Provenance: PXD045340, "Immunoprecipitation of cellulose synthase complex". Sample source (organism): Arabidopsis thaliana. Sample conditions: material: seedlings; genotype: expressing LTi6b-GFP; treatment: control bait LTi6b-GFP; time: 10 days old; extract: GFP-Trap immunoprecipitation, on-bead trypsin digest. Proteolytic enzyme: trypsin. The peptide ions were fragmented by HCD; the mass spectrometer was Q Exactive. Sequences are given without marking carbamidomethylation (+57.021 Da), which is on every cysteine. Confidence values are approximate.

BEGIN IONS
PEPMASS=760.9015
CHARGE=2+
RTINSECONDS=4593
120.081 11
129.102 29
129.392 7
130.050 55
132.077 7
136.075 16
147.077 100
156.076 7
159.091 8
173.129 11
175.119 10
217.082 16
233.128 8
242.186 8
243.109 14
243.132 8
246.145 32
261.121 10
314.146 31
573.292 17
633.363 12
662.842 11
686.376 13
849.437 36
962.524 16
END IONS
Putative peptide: SELKDLYINQAVQ (0.99)
PTMs: none; Matched intensity: 73%; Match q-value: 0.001; From protein: Small ribosomal subunit protein eS7y (RPS7B, Q9M885); Location: 39-51; Species: Arabidopsis thaliana; Specificity: one end was not made by the enzyme; Residues the ladder does not order: S1-E2, L3-D5, N9-A11
Fragment assignments: 130.050 (y1-NH3) | 136.075 (imm. Y) | 147.077 (y1) | 217.082 (b2) | 242.186 (int LK) | 243.109 (int NQ) | 243.132 (int EL) | 246.145 (y2) | 314.146 (int NQA) | 573.292 (b5) | 686.376 (b6) | 849.437 (b7) | 962.524 (b8)